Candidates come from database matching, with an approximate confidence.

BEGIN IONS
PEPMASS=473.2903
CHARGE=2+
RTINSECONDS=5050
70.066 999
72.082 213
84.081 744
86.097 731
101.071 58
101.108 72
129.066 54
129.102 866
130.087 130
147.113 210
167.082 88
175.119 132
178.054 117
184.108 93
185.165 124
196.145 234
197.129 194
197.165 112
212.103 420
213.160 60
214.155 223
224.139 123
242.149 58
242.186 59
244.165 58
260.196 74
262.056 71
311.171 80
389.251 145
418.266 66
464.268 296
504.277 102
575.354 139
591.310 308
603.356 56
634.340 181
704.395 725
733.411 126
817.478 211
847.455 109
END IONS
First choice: KIESLLSR
Match confidence: confident
Runners-up: none
Modified residues: none
Calculated mass: 944.5655 Da
Precursor error: +0.6 ppm
Explained intensity: 32%
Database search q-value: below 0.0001
Observed mass: 944.566 Da
Peak annotations: y1 at 175.119, y5 at 575.354, y6 at 704.395, y7 at 817.478, b2 at 242.186, a1 at 101.108, imm(K-NH3) at 84.081, imm(L/I) at 86.097

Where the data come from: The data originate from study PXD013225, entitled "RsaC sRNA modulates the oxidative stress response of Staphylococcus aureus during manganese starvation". Sample origin: Staphylococcus aureus. Sample details: material: cytoplasmic proteins; method: label-free nanoLC-MS/MS. enzyme=trypsin.